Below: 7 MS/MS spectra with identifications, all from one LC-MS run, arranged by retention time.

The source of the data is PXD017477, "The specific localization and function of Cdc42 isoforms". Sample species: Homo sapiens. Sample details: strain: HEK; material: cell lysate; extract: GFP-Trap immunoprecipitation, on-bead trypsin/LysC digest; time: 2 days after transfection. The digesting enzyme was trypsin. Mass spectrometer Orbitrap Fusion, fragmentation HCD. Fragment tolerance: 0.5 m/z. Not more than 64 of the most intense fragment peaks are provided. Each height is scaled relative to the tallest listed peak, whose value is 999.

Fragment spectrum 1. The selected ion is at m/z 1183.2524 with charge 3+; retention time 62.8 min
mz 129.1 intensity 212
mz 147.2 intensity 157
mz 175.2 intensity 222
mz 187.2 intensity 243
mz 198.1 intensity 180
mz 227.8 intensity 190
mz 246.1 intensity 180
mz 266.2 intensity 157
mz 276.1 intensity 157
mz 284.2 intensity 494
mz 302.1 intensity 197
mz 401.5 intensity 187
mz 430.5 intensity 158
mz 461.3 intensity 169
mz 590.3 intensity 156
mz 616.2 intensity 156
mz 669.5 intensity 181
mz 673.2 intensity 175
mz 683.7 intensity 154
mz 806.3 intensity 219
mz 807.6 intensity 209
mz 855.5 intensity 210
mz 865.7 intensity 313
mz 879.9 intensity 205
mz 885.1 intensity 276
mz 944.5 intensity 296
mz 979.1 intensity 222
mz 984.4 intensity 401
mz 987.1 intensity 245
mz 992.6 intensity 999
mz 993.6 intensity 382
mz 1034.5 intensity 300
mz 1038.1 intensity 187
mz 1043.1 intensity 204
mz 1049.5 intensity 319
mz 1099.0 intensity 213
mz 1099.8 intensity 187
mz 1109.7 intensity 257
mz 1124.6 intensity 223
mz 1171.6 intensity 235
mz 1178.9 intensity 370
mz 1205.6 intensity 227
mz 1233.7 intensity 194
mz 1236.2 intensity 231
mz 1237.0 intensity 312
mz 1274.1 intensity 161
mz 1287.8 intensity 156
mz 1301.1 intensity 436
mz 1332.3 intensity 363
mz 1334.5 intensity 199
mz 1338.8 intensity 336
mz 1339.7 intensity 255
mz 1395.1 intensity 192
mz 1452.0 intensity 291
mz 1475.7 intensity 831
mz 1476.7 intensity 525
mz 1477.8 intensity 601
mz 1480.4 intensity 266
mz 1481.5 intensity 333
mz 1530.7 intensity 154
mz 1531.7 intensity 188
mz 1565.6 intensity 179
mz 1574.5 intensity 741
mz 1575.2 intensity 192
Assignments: 175.2 (y1 +R); 276.1 (y2 +T); 992.6 (y17++); 1043.1 (y18++ +T); 1171.6 (y20++ +EQ); 1236.2 (y21++ +E); 1395.1 (y24++ +LCT); 1452.0 (y25++ +N); 1480.4 (y26++ +G); 1530.7 (y27++ +T); 1574.5 (y28++ +S); 302.1 (b3 +ITS); 401.5 (b4 +V); 879.9 (b17++); 1237.0 (b23++); 284.2 (b3-H2O); 855.5 (b9-H2O); 187.2 (a2)
Putative IDs:
* ITSVSTGNLCTEEQTPPPRPEAYPIPTQTYTR	probable, 90%
Organism: Homo sapiens

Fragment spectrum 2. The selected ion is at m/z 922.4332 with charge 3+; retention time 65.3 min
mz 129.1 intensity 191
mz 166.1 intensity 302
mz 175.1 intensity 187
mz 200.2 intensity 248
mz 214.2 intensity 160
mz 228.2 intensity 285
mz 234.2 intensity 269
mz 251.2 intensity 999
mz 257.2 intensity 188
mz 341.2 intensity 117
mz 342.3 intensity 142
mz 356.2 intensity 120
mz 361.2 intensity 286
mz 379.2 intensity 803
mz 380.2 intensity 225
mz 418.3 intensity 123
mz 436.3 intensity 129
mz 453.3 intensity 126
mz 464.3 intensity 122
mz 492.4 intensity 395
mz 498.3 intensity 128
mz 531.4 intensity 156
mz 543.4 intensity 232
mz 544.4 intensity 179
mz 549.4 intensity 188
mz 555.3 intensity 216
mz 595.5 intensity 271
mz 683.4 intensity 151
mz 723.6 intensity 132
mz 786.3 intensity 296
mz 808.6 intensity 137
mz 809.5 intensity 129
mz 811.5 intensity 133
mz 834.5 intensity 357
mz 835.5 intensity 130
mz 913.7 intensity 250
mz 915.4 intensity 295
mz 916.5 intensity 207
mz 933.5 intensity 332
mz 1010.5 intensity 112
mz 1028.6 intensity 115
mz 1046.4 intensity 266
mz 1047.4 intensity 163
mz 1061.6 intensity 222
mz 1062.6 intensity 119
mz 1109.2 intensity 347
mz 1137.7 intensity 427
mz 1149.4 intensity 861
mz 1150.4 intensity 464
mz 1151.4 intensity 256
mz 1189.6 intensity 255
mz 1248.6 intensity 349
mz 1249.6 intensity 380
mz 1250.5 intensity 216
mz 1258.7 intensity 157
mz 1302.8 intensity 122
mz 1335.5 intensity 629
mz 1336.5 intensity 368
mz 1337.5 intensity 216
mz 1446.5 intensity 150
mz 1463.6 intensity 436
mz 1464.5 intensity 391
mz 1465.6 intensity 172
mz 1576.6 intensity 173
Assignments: 175.1 (y1 +R); 361.2 (y3 +GE); 498.3 (y4 +H); 555.3 (y5 +G); 683.4 (y6 +Q); 342.3 (y6++); 786.3 (y7 +C); 915.4 (y8 +E); 1046.4 (y9 +M); 1149.4 (y10 +C); 1248.6 (y11 +V); 1335.5 (y12 +S); 1463.6 (y13 +Q); 1576.6 (y14 +I); 1109.2 (y20++); 1137.7 (y21++ +G); 251.2 (b2 +IH); 379.2 (b3 +Q); 492.4 (b4 +I); 549.4 (b5 +G); 834.5 (b8 +PGM); 933.5 (b9 +V); 1061.6 (b10 +Q); 1189.6 (b11 +Q); 595.5 (b11++); 1302.8 (b12 +I); 464.3 (a4); 531.4 (b5-H2O or b10++); 380.2 (b3 13C); 835.5 (b8 13C); 1047.4 (y9 13C); 1062.6 (b10 13C); 1150.4 (y10 13C); 1336.5 (y12 13C); 1464.5 (y13 13C)
Putative IDs:
* IHQIGPGMVQQIQSVCMECQGHGER	probable, 90%
Organism: Homo sapiens

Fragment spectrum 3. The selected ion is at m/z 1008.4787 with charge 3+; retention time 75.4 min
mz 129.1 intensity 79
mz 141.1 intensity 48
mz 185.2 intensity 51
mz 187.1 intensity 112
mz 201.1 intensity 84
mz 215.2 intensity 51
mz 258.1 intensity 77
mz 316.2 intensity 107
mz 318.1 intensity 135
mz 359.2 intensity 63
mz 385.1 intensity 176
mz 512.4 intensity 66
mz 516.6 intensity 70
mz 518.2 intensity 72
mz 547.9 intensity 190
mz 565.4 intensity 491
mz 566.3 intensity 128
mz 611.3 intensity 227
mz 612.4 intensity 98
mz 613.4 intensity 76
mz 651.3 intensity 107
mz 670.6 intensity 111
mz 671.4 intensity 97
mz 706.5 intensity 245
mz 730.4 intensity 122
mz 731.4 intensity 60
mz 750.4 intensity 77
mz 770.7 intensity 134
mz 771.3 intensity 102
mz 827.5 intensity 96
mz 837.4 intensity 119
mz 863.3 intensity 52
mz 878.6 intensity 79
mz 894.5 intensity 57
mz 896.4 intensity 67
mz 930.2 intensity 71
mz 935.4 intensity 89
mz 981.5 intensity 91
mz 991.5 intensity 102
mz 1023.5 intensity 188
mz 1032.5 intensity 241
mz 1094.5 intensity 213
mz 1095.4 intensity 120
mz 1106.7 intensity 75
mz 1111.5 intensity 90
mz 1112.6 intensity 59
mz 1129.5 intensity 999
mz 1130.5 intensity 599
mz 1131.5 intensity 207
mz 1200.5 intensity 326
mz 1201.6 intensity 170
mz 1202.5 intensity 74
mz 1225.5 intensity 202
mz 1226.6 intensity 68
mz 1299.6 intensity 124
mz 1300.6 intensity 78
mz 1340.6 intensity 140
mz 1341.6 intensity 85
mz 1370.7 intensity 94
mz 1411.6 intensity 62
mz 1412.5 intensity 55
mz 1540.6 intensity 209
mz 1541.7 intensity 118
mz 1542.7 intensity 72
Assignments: 878.6 (y8); 935.4 (y9 +G); 1032.5 (y10 +P); 1129.5 (y11 +P); 565.4 (y11++); 1200.5 (y12 +A); 1299.6 (y13 +V); 1370.7 (y14 +A); 385.1 (b3 +[+42.0106]-VSR); 611.3 (b5 +PE); 837.4 (b7 +PE); 894.5 (b8 +G); 1023.5 (b9 +E); 512.4 (b9++); 1094.5 (b10 +A); 547.9 (b10++); 1225.5 (b11 +M); 1340.6 (b12 +D); 670.6 (b12++); 1411.6 (b13 +A); 706.5 (b13++); 1540.6 (b14 +E); 770.7 (b14++); 827.5 (b15++ +L); 129.1 (y1-H2O); 1111.5 (y11-H2O); 201.1 (a2); 612.4 (b5 13C); 1095.4 (b10 13C); 1130.5 (y11 13C); 1201.6 (y12 13C); 1226.6 (b11 13C); 1300.6 (y13 13C); 1341.6 (b12 13C); 1412.5 (b13 13C); 1541.7 (b14 13C)
Putative IDs:
* [+42.0106]-VSRPEPEGEAMDAELAVAPPGCSHLGSFK	probable, 90%
Organism: Homo sapiens

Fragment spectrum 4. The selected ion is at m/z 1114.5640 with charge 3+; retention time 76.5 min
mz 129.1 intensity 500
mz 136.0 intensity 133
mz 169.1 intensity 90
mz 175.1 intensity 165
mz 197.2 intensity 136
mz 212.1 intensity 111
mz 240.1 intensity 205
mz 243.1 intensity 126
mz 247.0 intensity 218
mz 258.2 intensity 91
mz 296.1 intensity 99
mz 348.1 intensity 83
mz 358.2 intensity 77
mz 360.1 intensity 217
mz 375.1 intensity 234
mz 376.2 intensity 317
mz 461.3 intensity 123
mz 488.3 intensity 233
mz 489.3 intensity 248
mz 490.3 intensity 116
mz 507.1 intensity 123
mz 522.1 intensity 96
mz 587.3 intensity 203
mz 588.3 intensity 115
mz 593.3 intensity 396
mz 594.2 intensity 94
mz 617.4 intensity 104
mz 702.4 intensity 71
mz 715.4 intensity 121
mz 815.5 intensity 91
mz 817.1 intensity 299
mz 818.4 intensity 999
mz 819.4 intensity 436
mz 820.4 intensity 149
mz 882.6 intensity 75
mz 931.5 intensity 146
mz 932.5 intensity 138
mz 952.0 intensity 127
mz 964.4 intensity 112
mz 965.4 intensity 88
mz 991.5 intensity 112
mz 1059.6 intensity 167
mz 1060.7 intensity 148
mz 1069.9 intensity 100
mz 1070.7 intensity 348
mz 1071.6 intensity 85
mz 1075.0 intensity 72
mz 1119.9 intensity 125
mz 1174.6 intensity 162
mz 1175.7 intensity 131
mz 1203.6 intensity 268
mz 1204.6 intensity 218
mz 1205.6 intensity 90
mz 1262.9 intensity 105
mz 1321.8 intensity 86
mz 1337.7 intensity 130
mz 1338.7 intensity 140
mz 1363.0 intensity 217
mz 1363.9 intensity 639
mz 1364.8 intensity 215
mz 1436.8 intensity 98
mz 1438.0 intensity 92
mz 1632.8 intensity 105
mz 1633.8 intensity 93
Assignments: 175.1 (y1 +R); 593.3 (y5); 818.4 (y7 +PQ); 931.5 (y8 +L); 1059.6 (y9 +K); 1174.6 (y10 +D); 1337.7 (y11 +Y); 1436.8 (y12 +V); 1632.8 (y14 +PV); 817.1 (y14++); 882.6 (y15++ +M); 964.4 (y16++ +Y); 1069.9 (y18++ +PD); 1119.9 (y19++ +V); 1363.0 (y23++); 952.0 (y24+++ +K); 247.0 (b2 +MD); 360.1 (b3 +L); 489.3 (b4 +E); 617.4 (b5 +K); 991.5 (b8 +PNY); 1203.6 (b10 +IV); 1262.9 (b21++); 136.0 (imm. Y); 594.2 (y5 13C); 819.4 (y7 13C); 1175.7 (y10 13C); 1204.6 (b10 13C); 1633.8 (y14 13C)
Putative IDs:
* MDLEKPNYIVPDYMPVVYDKLPQPPSHR	secure, 99%
Molecular formula: C153H233N37O43S2
Intensity explained: 51%
Organism: Homo sapiens

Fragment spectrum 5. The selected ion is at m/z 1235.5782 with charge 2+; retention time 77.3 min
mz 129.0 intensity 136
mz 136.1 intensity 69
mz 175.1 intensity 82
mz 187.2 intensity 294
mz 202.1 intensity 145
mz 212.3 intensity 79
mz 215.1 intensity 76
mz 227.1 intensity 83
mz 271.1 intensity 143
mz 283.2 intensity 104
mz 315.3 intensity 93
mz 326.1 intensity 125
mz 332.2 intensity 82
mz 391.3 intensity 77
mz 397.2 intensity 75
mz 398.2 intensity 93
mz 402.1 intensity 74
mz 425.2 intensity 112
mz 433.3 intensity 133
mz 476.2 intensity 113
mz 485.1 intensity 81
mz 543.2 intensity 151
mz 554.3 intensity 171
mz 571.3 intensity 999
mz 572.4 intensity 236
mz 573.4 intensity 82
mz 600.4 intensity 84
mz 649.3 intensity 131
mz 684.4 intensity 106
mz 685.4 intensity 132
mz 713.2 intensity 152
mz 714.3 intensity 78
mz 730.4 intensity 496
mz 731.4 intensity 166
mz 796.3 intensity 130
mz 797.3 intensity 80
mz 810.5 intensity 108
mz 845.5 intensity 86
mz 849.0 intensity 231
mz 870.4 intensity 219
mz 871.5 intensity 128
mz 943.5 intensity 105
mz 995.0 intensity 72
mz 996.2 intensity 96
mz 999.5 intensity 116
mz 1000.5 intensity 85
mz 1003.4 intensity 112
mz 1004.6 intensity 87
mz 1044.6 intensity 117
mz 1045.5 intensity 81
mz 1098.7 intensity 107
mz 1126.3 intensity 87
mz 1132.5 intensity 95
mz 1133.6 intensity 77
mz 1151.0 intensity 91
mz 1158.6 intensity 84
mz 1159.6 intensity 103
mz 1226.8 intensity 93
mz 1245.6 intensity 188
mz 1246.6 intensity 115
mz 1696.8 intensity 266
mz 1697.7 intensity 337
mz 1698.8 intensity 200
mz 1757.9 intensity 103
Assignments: 175.1 (y1 +R); 391.3 (y3 +CI); 730.4 (y6 +PEL); 845.5 (y7 +D); 1003.4 (y9 +SA); 1132.5 (y10 +E); 1245.6 (y11 +L); 1757.9 (y16); 713.2 (b7); 810.5 (b8 +P); 271.1 (y2-NH3); 685.4 (a7); 1226.8 (prec-H2O++); 714.3 (b7 13C); 731.4 (y6 13C); 1004.6 (y9 13C); 1133.6 (y10 13C); 1246.6 (y11 13C)
Putative IDs:
* LGPQDSDPTEANLESADPELCIR	probable, 90%
Organism: Homo sapiens

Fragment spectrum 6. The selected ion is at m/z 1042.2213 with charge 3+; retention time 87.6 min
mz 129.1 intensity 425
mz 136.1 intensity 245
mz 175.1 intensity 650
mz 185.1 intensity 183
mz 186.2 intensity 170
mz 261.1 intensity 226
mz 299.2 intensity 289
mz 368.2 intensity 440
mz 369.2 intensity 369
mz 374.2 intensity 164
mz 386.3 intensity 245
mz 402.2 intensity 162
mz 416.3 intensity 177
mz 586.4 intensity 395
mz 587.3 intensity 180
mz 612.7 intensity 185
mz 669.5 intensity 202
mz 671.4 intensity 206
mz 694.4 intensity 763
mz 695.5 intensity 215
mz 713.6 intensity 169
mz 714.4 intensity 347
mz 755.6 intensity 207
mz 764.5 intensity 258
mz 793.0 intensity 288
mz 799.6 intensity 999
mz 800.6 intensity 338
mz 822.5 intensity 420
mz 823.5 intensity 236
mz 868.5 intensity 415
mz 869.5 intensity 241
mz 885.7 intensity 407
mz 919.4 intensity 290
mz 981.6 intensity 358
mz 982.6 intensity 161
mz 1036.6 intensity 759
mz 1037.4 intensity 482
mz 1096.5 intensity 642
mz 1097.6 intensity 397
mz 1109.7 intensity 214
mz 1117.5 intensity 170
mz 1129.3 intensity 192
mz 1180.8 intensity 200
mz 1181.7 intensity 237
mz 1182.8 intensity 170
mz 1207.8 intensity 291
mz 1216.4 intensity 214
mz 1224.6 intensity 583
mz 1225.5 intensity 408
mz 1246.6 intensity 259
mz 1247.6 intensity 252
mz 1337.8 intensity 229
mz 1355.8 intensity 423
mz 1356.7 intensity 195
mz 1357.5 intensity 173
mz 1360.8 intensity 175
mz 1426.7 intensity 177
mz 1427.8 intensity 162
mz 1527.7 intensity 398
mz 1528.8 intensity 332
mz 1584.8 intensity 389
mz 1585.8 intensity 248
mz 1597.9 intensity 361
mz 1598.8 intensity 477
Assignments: 175.1 (y1 +R); 416.3 (y3 +IK); 868.5 (y7); 981.6 (y8 +L); 1096.5 (y9 +D); 1224.6 (y10 +K); 1337.8 (y11 +I); 1597.9 (y13 +PY); 799.6 (y13++); 885.7 (y15++ +AT); 1216.4 (y21++); 694.4 (b6); 822.5 (b7 +Q); 1426.7 (b13); 1527.7 (b14 +T); 764.5 (b14++); 1129.3 (b20++); 755.6 (b14-H2O++); 185.1 (a2 or b3++); 669.5 (y11++ or b12-H2O++); 919.4 (b8 or y24+++); 1036.6 (prec-H2O+++); 136.1 (imm. Y); 695.5 (b6 13C); 823.5 (b7 13C); 869.5 (y7 13C); 982.6 (y8 13C); 1097.6 (y9 13C); 1225.5 (y10 13C); 1427.8 (b13 13C); 1528.8 (b14 13C)
Putative IDs:
* VIRPLDQPSSFDATPYIKDLFTCTIKR	probable, 90%
Organism: Homo sapiens

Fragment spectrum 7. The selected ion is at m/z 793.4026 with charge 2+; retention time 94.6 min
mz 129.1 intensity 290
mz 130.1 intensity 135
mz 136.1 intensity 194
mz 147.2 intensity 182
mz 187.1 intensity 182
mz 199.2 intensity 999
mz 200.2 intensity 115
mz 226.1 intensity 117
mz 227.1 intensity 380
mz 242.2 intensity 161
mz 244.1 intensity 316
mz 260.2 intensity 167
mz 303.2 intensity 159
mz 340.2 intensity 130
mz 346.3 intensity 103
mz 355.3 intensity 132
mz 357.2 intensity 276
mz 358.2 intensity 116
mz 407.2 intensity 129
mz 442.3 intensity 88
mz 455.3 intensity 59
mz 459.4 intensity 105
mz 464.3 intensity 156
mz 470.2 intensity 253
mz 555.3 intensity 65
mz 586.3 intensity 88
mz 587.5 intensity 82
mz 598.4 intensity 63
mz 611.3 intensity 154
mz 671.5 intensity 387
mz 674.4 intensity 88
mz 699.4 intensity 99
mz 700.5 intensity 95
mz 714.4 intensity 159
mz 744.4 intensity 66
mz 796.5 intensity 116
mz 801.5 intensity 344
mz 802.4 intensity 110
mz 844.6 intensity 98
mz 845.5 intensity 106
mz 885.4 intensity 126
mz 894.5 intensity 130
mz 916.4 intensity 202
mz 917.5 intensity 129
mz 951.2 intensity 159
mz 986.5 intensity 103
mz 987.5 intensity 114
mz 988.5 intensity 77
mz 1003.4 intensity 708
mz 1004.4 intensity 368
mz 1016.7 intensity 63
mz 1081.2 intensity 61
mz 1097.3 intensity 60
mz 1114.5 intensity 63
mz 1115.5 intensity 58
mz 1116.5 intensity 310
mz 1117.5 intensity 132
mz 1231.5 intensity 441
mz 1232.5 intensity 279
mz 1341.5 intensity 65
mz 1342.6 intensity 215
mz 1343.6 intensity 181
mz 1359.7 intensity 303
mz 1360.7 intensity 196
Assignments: 147.2 (y1 +K); 260.2 (y2 +L); 407.2 (y3 +F); 464.3 (y4 +G); 611.3 (y5 +F); 714.4 (y6 +C); 801.5 (y7 +S); 916.4 (y8 +D); 1003.4 (y9 +S); 1116.5 (y10 +L); 1231.5 (y11 +D); 1359.7 (y12 +Q); 227.1 (b2 +II); 355.3 (b3 +Q); 470.2 (b4 +D); 129.1 (y1-H2O); 242.2 (y2-H2O); 986.5 (y9-NH3); 1341.5 (y12-H2O); 1342.6 (y12-NH3); 671.5 (y12-H2O++); 199.2 (a2); 442.3 (a4); 555.3 (a5); 802.4 (y7 13C); 917.5 (y8 13C); 1004.4 (y9 13C); 1117.5 (y10 13C); 1232.5 (y11 13C); 1343.6 (y12-NH3 13C); 1360.7 (y12 13C)
Putative IDs:
* IIQDLSDSCFGFLK	probable, 90%
Organism: Homo sapiens